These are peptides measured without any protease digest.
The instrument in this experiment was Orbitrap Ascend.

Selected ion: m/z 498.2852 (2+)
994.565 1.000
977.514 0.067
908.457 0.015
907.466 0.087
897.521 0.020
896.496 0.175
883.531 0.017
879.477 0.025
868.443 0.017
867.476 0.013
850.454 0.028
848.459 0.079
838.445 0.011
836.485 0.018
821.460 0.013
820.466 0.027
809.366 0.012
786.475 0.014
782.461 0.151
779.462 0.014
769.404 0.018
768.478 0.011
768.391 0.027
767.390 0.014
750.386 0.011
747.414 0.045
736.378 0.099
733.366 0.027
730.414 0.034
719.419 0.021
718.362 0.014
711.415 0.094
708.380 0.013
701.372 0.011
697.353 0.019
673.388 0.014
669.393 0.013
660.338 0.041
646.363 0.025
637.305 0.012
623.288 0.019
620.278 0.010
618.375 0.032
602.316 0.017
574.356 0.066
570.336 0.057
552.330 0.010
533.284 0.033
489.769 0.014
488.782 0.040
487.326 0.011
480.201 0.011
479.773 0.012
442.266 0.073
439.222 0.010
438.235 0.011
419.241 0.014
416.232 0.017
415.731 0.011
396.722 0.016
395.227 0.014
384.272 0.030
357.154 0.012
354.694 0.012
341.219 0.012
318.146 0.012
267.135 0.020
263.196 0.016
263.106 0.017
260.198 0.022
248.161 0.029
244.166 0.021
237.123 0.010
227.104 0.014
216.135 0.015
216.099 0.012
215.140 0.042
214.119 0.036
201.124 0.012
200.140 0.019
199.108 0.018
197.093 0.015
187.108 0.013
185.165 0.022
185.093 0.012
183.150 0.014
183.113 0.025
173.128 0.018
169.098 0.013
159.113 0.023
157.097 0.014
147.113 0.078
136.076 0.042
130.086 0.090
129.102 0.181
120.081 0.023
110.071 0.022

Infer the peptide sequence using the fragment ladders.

The neutral mass of the precursor (m/z 498.2852, 2+) is 994.556 Da.

y-ion ladder, read starting at the C-terminus, from H2O plus a proton (19.018):
y1 147.113: +128.095 = K
y2 260.198: +113.085 = L/I
y4 487.326: +227.128 = a gap, perhaps A + R, or L/I + N, or Q + V
y5 574.356: +87.030 = S
y6 711.415: +137.059 = H
y8 896.496: +185.081 = a gap, perhaps A + N, or G + Q
Subtract the last y ion from the whole peptide (MH+): 99.07 = V

The b ions, taken from the N-terminus, build up from a proton (1.007):
b2 214.119: +213.112 = a gap, perhaps G + R, or N + V
b 623.288: +409.169 = a gap, not read here
b 736.378: +113.090 = L/I
Spacing between the final b ion and MH+ minus water: 241.17 = a gap, perhaps K + L/I

Across the two ladders, b 214.119 to the complement of y 896.496: 114.04 = N
Across the two ladders, b 214.119 to the complement of y 711.415: 71.04 = A
Across the two ladders, b 623.288 to the complement of y 487.326: 114.04 = N

The peptide assignment is VNAHSNILK, for which the calculated mass is 994.556 Da. The steps do not tell L from I, so the letters chosen there are not shown by the ladders.

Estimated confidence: 99%
Fragment ions: imm. H = 110.07; y1-H2O = 129.10; y1-NH3 = 130.09; y1 = 147.11; b2-NH3 = 197.09; b2 = 214.12; y4(2+) = 244.17; y2 = 260.20; int(NIL) = 341.22; b8-H2O(2+) = 416.23; y4 = 487.33; prec-NH3(2+) = 489.77; y5 = 574.36; b6 = 623.29; a7 = 708.38; y6 = 711.42; b7-H2O = 718.36; b7 = 736.38; y8-NH3 = 879.48; y8 = 896.50
Probable co-eluting peptide: KSTDVAKTF/2 at m/z 498.77, with b2 = 216.14; y2 = 267.14; y3 = 395.23; b6 = 602.32; b7 = 730.41; y8 = 868.44